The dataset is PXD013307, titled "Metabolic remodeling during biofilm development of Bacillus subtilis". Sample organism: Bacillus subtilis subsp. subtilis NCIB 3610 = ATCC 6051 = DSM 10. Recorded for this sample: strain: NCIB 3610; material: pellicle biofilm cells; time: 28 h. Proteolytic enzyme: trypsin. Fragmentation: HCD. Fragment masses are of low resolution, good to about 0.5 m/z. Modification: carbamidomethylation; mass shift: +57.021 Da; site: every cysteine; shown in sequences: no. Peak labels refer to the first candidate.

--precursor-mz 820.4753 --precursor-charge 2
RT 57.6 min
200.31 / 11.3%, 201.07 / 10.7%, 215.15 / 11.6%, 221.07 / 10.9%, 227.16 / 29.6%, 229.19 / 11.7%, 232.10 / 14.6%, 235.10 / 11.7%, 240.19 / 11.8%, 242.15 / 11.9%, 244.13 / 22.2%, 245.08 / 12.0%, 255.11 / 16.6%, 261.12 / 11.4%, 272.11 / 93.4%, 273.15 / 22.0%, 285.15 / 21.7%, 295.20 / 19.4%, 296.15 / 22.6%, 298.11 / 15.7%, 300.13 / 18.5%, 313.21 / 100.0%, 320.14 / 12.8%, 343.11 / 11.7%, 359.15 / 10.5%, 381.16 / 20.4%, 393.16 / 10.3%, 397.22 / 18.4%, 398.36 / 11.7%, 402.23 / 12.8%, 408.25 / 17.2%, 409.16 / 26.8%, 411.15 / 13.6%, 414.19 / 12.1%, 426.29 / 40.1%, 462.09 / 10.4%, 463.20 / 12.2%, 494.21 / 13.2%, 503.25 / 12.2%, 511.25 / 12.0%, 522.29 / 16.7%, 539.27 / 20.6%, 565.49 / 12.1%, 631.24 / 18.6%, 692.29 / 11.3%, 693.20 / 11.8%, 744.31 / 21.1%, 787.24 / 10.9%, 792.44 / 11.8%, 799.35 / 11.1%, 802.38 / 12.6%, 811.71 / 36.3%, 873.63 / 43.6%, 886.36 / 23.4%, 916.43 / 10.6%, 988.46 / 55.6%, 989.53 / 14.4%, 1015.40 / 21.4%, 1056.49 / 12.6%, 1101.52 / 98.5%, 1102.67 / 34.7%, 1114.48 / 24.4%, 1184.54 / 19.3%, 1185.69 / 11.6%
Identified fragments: y2 (232.10) | y4 (402.23) | y5 (503.25) | y6 (631.24) | y7 (744.31) | y8 (873.63) | y9 (988.46) | y10 (1101.52) | b3 (313.21) | b4 (426.29) | b5 (539.27) | y2-NH3 (215.15) | b3-H2O (295.20) | b3-NH3 (296.15) | b4-H2O (408.25) | b4-NH3 (409.16) | b5-NH3 (522.29) | a3 (285.15) | a5 (511.25) | p-H2O^2 (811.71) | y9+i (989.53) | y10+i (1102.67)
Assignment: QALLIIDEIQTGIGR
Reliability: high, 99%
Molecular formula: C72H126N20O23
Calculated monoisotopic mass: 1638.9305 Da
Cleavages seen: 10 of 14
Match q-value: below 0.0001
Source protein: Acetylornithine aminotransferase (argD, P36839)
Protein's organism: Bacillus subtilis
Observed mass: 1638.936 Da